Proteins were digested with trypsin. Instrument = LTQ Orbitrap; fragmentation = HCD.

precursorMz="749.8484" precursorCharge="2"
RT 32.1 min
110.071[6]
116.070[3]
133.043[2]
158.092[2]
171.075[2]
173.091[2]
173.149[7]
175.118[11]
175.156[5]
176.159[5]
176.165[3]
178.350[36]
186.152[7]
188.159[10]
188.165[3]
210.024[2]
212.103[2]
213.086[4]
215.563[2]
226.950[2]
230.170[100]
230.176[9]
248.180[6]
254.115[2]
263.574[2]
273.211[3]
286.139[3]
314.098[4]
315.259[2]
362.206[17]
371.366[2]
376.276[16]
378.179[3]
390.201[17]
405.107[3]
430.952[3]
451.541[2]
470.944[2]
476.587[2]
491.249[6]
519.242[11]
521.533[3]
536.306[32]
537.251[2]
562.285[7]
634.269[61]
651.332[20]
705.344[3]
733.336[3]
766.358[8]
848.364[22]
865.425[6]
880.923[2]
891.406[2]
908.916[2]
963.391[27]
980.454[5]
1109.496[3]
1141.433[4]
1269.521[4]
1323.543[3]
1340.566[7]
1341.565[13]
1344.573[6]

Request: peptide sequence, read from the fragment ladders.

For the precursor at m/z 749.8484 in charge state 2+, the neutral mass is 1497.682 Da.

With water plus a proton (19.018) as the starting point, the y ladder from the C-terminus reads:
y1 376.276: +357.258 = K(+229.16)
y2 536.306: +160.030 = C(+57.02)
y3 651.332: +115.026 = D
y4 766.358: +115.026 = D
y5 865.425: +99.067 = V
y6 980.454: +115.029 = D
y7 1109.496: +129.042 = E
MH+ - last y ion: 389.19 = C(+57.02) with the terminal +229.16

b series, read from the N-terminus, beginning at a proton (1.007):
b1 390.201: +389.194 = C(+57.02) with the terminal +229.16
b2 519.242: +129.041 = E
b3 634.269: +115.027 = D
b4 733.336: +99.067 = V
b5 848.364: +115.028 = D
b6 963.391: +115.027 = D
MH+ less water exceeds the last b ion by 517.29, corresponding to a gap, perhaps C(+57.02) + K(+229.16)

Match: [+229.1629]-C[+57.0215]EDVDDC[+57.0215]K[+229.1629], calculated mass 1497.685 Da.

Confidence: very strong
Peak labels: imm(C(cam)) = 133.043, tag ion = 230.170, a1 = 362.206, y1 = 376.276, b1 = 390.201, a2 = 491.249, b2 = 519.242, y2 = 536.306, b3 = 634.269, y3 = 651.332, a4 = 705.344, b4 = 733.336, y4 = 766.358, b5 = 848.364, y5 = 865.425, b6 = 963.391, y6 = 980.454, y7 = 1109.496